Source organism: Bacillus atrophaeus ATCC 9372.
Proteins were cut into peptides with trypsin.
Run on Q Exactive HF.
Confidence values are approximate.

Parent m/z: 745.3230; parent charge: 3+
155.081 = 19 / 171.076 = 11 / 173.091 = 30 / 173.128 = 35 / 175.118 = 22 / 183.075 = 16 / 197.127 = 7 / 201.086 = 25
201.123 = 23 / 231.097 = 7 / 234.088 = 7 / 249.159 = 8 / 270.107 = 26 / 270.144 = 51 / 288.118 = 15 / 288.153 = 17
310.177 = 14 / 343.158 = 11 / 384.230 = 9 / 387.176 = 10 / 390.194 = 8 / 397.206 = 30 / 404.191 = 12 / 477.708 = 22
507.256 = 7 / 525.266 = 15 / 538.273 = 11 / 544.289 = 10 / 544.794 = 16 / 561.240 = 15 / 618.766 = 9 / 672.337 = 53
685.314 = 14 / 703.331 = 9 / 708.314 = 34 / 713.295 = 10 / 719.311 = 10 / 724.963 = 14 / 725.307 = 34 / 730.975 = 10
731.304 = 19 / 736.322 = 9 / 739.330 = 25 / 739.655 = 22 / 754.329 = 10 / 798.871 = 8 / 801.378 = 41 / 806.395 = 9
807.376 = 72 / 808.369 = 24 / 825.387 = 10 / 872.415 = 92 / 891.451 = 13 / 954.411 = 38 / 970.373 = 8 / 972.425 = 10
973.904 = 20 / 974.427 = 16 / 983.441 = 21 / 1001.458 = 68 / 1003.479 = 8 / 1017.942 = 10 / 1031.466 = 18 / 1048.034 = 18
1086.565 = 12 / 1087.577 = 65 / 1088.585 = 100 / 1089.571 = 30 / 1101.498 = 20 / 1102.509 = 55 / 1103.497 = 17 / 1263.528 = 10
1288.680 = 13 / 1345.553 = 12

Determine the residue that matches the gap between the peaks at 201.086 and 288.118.
It works out to 87.032, which fits serine (S) (residue mass 87.032).

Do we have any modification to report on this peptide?
Yes, report oxidation on M9 and carbamidomethylation on C10.

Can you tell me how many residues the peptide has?
19 amino acid residues.

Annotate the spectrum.
ion	m/z
PG internal	155.081
a2	173.091
b2-H2O	183.075
b2	201.086
TE internal	231.097
b3-H2O	270.107
b3	288.118
y2	310.177
y3	397.206
b8-H2O++	404.191
b9-H2O++	477.708
y4-H2O	507.256
y4	525.266
PGHFV internal	538.273
b6-H2O	561.240
y5	672.337
PGHFVM(+15.99) internal	685.314
b7-H2O	708.314
p-NH3+++	739.655
y6	801.378
b8-H2O	807.376
b8	825.387
y7	872.415
b9-H2O	954.411
b9	972.425
y8-H2O	983.441
y8	1001.458
y9	1102.509

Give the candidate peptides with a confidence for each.
EASPGHFVM(+15.99)C(+57.02)TEAEFQSYK
Assignment confidence: 99%

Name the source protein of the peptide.
Oligopeptide ABC transporter ATP-binding protein (BATR1942_03370, A0ABN3Z9S8), residues 287 to 305.

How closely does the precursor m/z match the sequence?
Theoretical m/z = 745.3225, thus error = +0.7 ppm.

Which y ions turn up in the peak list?
y2, y3, y4, y5, y6, y7, y8 and y9.

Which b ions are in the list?
b2, b3, b8 and b9.